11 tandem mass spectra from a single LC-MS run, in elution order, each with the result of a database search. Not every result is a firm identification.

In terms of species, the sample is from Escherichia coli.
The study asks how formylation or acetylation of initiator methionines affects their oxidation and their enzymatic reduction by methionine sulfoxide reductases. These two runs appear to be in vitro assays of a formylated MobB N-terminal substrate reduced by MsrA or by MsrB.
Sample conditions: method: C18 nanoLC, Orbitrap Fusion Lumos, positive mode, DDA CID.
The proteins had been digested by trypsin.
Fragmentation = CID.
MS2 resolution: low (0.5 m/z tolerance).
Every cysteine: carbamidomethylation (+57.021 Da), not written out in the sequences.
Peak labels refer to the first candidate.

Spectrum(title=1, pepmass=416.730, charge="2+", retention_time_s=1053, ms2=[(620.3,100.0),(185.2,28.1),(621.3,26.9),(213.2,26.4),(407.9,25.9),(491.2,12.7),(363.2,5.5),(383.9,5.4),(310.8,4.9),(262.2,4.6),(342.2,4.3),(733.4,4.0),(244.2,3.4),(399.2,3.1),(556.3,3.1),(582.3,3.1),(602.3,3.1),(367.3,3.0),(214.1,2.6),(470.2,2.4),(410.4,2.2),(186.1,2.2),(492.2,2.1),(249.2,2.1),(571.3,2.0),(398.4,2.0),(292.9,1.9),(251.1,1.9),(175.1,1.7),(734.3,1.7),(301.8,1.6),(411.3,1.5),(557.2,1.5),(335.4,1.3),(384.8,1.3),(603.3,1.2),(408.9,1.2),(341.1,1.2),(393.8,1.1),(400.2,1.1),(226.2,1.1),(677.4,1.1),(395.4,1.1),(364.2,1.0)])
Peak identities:
- 185.2: a2
- 213.2: b2
- 244.2: y2-H2O
- 262.2: y2
- 310.8: y5++
- 342.2: b3
- 363.2: y3
- 364.2: y3 isotope
- 367.3: y6++
- 407.9: p-H2O++
- 470.2: b4
- 491.2: y4
- 492.2: y4 isotope
- 571.3: b5
- 602.3: y5-H2O
- 620.3: y5
- 621.3: y5 isotope
- 733.4: y6
- 734.3: y6 isotope
Peptide: VIEQTSR - 0.99
PTMs: none
From protein: ATP-dependent Clp protease proteolytic subunit (clpP, P0A6G9)
Observed mass: 831.445 Da

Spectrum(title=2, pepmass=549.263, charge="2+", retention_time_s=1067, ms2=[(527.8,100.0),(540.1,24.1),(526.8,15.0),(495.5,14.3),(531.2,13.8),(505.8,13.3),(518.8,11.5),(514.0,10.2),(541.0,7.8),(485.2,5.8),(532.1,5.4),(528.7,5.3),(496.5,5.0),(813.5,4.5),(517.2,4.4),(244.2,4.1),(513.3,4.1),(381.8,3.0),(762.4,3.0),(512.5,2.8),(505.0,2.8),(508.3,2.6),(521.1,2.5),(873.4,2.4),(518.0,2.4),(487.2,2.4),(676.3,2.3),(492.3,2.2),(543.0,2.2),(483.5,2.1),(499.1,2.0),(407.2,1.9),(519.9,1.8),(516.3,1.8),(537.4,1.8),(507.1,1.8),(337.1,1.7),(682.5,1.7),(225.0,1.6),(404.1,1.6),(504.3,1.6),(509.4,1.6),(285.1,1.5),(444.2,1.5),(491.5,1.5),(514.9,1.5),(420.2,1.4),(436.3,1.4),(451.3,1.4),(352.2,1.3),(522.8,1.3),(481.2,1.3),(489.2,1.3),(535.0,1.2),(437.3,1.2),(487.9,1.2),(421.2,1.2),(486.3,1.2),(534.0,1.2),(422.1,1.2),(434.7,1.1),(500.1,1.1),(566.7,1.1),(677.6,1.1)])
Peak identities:
- 244.2: y2
- 540.1: p-H2O++
- 676.3: y6
- 813.5: y7
Peptide: M(ox)HHPFTSPK - 0.25
Observed mass: 1096.511 Da

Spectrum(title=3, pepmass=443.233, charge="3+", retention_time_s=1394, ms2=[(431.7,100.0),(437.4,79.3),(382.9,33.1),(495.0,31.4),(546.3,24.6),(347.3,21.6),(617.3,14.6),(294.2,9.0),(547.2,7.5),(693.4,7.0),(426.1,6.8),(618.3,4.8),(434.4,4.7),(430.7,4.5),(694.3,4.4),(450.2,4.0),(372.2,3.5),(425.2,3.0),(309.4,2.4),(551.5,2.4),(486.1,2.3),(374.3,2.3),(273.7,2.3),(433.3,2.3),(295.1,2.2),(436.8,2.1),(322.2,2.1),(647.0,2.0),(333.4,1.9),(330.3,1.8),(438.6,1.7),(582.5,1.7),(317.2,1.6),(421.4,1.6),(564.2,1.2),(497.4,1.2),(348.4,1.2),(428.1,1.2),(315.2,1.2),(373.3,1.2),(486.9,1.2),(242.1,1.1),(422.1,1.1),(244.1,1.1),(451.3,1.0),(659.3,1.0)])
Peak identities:
- 309.4: y6++
- 322.2: b3-H2O
- 347.3: b6-H2O++
- 382.9: b7-H2O++
- 430.7: y8++
- 437.4: p-H2O+++
- 450.2: b4-H2O
- 451.3: b4-H2O isotope
- 495.0: y9++
- 546.3: y5
- 547.2: y5 isotope
- 551.5: y10++
- 617.3: y6
- 618.3: y6 isotope
Peptide: EPIKNEANN(deam)GLK - 0.75; else EPIKNEAN(deam)NGLK - 0.20
The fragments leave the site open.
From protein: Peptidyl-prolyl cis-trans isomerase B (ppiB, P23869)
Observed mass: 1326.677 Da

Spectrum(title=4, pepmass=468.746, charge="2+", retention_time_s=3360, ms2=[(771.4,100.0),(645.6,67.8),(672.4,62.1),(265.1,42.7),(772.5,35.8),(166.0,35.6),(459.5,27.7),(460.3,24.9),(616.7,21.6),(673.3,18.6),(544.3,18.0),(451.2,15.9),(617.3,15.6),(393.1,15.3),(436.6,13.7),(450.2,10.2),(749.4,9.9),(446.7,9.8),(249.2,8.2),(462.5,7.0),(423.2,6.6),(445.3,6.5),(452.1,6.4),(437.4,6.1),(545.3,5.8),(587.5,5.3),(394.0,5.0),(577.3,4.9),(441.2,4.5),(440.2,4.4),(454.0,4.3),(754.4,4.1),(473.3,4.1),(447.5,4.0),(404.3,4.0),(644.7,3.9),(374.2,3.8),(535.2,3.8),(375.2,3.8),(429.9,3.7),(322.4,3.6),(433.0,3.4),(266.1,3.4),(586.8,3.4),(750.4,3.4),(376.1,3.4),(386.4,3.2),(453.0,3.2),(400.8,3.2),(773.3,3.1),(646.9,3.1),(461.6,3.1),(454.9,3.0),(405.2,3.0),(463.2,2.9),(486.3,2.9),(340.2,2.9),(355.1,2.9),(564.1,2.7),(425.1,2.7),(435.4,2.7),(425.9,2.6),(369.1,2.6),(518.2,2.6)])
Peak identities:
- 166.0: y1
- 265.1: y2
- 393.1: y3
- 394.0: y3 isotope
- 445.3: a4
- 459.5: p-H2O++
- 473.3: b4
- 544.3: b5
- 545.3: b5 isotope
- 577.3: y5
- 672.4: b6
- 673.3: b6 isotope
- 754.4: b7-NH3
- 771.4: b7
- 772.5: b7 isotope
Peptide: VPYIAQVM(ox) - 0.99
PTMs: oxidation on M8
From protein: Pyruvate dehydrogenase E1 component (aceE, P0AFG9)
Observed mass: 935.477 Da

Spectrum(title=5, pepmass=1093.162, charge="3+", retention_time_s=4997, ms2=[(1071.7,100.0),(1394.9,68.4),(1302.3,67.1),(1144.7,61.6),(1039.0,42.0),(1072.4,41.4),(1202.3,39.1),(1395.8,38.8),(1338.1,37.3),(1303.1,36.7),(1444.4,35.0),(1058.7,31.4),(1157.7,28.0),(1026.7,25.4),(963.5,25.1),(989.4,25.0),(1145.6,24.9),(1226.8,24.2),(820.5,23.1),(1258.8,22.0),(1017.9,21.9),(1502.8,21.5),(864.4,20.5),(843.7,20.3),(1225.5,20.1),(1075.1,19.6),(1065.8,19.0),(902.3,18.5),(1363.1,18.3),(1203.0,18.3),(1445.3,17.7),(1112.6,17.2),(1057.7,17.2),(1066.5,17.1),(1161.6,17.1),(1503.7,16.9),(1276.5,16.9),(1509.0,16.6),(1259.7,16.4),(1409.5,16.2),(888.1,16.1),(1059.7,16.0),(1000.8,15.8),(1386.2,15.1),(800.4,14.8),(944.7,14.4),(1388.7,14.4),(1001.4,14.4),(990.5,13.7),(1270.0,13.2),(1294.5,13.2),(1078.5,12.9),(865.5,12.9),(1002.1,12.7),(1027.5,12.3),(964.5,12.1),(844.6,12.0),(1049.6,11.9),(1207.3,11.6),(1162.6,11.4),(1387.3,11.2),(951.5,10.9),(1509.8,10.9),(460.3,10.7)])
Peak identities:
- 460.3: y4
- 864.4: y8
- 865.5: y8 isotope
- 888.1: b16++
- 902.3: y15++
- 963.5: y9
- 964.5: y9 isotope
- 989.4: b9
- 990.5: b9 isotope
- 1001.4: y17++
- 1039.0: y28+++
- 1058.7: y18++
- 1078.5: y10
- 1144.7: y20++
- 1161.6: b11
- 1162.6: b11 isotope
- 1202.3: y21++
- 1225.5: y11
- 1276.5: b12
- 1302.3: y23++
- 1338.1: y24++
- 1388.7: y12
- 1394.9: y25++
- 1409.5: b25++
- 1444.4: b26-H2O++ or y26++
Peptide: YPEVNASIDGDDVVYHN(deam)YFDVSM(ox)AVSTPR - 0.30; else YPEVNASIDGDDVVYHNYFDVSM(ox)AVSTPR with an M+1 precursor - 0.25; else YPEVN(deam)ASIDGDDVVYHNYFDVSM(ox)AVSTPR - 0.20
Observed mass: 3276.464 Da

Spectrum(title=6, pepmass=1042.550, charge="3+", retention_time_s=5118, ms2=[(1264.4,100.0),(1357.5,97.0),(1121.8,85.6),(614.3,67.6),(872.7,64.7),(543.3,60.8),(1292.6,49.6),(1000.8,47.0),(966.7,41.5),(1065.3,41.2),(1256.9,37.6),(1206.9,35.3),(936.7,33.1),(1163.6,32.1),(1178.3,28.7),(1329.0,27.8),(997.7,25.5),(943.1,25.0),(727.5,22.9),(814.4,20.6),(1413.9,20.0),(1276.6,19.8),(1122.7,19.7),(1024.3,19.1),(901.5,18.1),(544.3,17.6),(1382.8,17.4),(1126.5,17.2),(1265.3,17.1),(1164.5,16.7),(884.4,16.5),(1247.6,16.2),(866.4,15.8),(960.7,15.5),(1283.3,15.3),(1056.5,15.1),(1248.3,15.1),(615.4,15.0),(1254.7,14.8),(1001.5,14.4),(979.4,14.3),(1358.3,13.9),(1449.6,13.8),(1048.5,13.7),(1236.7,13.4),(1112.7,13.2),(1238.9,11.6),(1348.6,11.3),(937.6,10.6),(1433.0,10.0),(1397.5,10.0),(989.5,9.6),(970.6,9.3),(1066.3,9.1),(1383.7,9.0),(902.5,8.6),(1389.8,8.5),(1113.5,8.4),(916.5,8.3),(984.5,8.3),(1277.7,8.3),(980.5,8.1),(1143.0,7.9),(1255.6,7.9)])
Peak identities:
- 543.3: y5
- 544.3: y5 isotope
- 614.3: y6
- 615.4: y6 isotope
- 727.5: y7
- 814.4: y8
- 866.4: b9-H2O
- 872.7: y17++
- 884.4: b9
- 901.5: y9
- 902.5: y9 isotope
- 916.5: b19-H2O++
- 936.7: y18++
- 943.1: y28+++
- 966.7: y29+++
- 1000.8: y20++
- 1048.5: y10
- 1065.3: y21++
- 1121.8: y22++
- 1126.5: b11
- 1163.6: y11
- 1164.5: y11 isotope
- 1178.3: y23++
- 1206.9: y24++
- 1236.7: b13-H2O
- 1254.7: b13
- 1255.6: b13 isotope
- 1256.9: b25++
- 1264.4: y25++
- 1276.6: y12
- 1277.7: y12 isotope
- 1283.3: b26-H2O++
- 1292.6: b26++
- 1329.0: y26++
- 1357.5: y27++
- 1382.8: b14
- 1383.7: b14 isotope
- 1389.8: y13
- 1397.5: b28++
- 1413.9: y28++
- 1433.0: b29++
- 1449.6: y29++
Peptide: EVALGEN(deam)GIIEGAKPGTVLIDM(ox)SSIAPLASR - 0.95
PTMs: deamidation on N7 and oxidation on M22
From protein: 2-hydroxy-3-oxopropionate reductase (garR, P0ABQ2)
Observed mass: 3124.628 Da

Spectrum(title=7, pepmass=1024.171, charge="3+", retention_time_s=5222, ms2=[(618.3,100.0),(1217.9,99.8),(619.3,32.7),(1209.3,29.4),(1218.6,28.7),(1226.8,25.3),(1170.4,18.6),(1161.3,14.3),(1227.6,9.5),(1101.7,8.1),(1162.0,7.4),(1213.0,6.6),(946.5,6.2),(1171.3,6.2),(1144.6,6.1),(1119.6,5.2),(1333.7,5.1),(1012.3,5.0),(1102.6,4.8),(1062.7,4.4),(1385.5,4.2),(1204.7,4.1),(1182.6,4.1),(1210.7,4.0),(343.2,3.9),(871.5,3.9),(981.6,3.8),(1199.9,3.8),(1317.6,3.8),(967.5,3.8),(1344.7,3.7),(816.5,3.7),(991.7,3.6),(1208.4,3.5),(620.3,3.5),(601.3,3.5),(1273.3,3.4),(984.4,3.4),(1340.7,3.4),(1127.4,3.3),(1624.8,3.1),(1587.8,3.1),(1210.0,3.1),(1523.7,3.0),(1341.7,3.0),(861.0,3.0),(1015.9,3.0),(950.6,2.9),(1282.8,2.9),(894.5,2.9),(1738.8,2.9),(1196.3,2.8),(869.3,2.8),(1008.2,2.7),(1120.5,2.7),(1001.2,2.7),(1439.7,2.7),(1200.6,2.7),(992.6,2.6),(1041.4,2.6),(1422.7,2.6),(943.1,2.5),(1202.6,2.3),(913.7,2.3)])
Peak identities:
- 618.3: y5
- 619.3: y5 isotope
- 871.5: b10
- 946.5: y8
- 967.5: y18-H2O++
- 1101.7: b12-H2O
- 1102.6: b12-H2O isotope
- 1119.6: b12
- 1120.5: b12 isotope
- 1161.3: b24-H2O++
- 1170.4: b24++
- 1200.6: y11-H2O
- 1217.9: b25-H2O++
- 1218.6: y11
- 1226.8: b25++
- 1333.7: y12
- 1422.7: b15
- 1523.7: b16
- 1624.8: b17
Peptide: TGAALTLDGATFSSETTLN(deam)NGTNTIPFQAR - 0.55; else TGAALTLDGATFSSETTLNN(deam)GTNTIPFQAR - 0.30
The fragments leave the site open.
From protein: Type-1 fimbrial protein, A chain (fimA, P04128)
Observed mass: 3069.491 Da

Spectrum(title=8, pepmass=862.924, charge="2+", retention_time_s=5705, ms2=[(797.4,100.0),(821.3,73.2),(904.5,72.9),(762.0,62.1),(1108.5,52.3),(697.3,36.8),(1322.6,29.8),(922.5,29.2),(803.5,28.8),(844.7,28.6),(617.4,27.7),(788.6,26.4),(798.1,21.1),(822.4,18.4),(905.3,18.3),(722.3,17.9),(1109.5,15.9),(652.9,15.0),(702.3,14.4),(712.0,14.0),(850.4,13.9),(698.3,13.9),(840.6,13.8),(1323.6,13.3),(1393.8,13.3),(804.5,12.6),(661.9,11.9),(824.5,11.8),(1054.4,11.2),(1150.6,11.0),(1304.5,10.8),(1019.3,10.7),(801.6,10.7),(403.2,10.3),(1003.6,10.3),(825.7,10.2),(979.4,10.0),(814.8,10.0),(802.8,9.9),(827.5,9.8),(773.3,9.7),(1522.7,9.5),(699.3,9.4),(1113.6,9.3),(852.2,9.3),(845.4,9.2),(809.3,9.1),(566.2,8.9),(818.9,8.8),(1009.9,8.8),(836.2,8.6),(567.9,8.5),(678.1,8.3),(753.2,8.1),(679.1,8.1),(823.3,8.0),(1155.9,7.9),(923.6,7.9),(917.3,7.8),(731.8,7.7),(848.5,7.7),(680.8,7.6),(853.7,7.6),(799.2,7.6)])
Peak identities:
- 403.2: y4
- 617.4: y6
- 722.3: b6
- 803.5: y8
- 821.3: b7
- 822.4: b7 isotope
- 904.5: y9
- 905.3: y9 isotope
- 922.5: b8
- 923.6: b8 isotope
- 979.4: b9
- 1003.6: y10
- 1108.5: b10
- 1109.5: b10 isotope
- 1150.6: y11
- 1304.5: b12-H2O
- 1322.6: b12
- 1323.6: b12 isotope
- 1393.8: b13
- 1522.7: b14
Peptide: LM(ox)GEQFVTGETIAEAL - 0.99
PTMs: oxidation on M2
From protein: Bifunctional protein PutA (putA, P09546)
Observed mass: 1723.833 Da

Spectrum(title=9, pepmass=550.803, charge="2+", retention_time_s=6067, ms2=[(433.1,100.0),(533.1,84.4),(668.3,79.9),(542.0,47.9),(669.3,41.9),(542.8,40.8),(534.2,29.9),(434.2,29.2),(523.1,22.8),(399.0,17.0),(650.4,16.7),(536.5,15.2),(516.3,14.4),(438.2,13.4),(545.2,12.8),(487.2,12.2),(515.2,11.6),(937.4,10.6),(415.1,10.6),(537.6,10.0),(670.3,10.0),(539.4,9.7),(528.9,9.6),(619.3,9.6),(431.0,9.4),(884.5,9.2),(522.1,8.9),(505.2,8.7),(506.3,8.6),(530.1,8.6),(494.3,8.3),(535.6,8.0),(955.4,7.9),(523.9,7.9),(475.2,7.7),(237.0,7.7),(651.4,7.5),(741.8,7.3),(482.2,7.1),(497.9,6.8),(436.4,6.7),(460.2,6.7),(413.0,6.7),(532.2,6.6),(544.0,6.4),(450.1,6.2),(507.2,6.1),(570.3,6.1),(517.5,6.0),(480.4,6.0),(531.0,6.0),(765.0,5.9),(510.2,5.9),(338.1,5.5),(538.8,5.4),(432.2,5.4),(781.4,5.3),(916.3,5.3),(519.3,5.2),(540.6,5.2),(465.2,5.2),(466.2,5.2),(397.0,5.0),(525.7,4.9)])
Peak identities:
- 415.1: y4-H2O
- 433.1: y4
- 434.2: y4 isotope
- 482.2: b5
- 542.0: p-H2O++
- 619.3: y5
- 650.4: b6-H2O
- 651.4: b6-H2O isotope
- 668.3: b6
- 669.3: b6 isotope
- 781.4: b7
- 916.3: y8
Peptide: AIPLSWLATE - 0.30
Observed mass: 1099.591 Da

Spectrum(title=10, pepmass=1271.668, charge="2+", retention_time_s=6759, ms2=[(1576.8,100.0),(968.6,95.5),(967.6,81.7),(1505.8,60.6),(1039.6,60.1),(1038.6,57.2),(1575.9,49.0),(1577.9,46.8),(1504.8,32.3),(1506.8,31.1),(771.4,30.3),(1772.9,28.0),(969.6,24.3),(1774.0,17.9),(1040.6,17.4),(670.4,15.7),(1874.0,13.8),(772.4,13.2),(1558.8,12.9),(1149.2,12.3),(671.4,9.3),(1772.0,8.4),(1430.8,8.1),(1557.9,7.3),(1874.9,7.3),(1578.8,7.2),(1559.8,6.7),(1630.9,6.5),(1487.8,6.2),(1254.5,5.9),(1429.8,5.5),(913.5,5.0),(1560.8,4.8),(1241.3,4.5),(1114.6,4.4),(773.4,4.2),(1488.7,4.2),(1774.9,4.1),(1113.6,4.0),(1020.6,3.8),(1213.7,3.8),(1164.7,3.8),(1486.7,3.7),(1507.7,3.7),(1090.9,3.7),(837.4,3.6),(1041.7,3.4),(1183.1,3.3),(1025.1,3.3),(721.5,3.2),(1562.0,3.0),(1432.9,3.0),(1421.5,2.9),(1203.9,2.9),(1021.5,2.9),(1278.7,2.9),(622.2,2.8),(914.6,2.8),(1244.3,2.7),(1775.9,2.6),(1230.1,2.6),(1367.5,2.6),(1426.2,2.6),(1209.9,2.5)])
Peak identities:
- 670.4: y7
- 671.4: b7
- 771.4: y8
- 913.5: b9
- 914.6: b9 isotope
- 967.6: y10
- 1020.6: y11-H2O
- 1021.5: y11-H2O isotope
- 1038.6: y11
- 1113.6: b11
- 1429.8: y14
- 1486.7: b14-H2O
- 1487.8: b14-NH3
- 1488.7: b14-NH3 isotope
- 1504.8: b14
- 1557.9: b15-H2O
- 1558.8: b15-NH3
- 1559.8: b15-NH3 isotope
- 1575.9: b15
- 1772.0: b17
Peptide: TQLPSGSELSLYDIAPVTPGVAVDL - 0.90
PTMs: none
From protein: Malate dehydrogenase (mdh, P61891)
Observed mass: 2541.321 Da

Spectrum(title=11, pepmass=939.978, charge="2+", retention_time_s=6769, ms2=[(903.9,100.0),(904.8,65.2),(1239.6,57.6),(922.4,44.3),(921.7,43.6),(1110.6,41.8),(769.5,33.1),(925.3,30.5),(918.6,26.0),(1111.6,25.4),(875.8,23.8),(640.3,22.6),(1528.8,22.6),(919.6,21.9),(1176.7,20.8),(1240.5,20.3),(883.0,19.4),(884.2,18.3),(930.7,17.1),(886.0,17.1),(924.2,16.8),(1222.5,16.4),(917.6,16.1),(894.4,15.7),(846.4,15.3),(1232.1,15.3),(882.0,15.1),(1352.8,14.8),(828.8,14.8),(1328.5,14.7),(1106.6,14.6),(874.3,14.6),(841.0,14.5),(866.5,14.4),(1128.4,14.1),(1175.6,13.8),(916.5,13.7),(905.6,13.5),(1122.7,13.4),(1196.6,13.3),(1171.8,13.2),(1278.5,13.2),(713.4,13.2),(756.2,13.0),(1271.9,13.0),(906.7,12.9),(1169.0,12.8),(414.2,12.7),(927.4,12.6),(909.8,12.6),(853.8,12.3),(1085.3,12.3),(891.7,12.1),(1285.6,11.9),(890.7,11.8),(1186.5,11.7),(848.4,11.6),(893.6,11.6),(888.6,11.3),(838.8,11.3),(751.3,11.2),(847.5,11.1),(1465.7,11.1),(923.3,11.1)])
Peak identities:
- 414.2: b4
- 640.3: b6
- 751.3: y7 or b7-H2O
- 769.5: b7
- 848.4: b8-H2O or y8-H2O
- 866.5: b8 or y8
- 1110.6: y10
- 1111.6: y10 isotope
- 1222.5: y11-NH3
- 1239.6: y11
- 1240.5: y11 isotope
- 1352.8: y12
- 1465.7: y13
- 1528.8: b14
Peptide: DQAVLIEPFDTVTVQGF - 0.99
PTMs: none
From protein: Protein YdgH (ydgH, P76177)
Observed mass: 1877.941 Da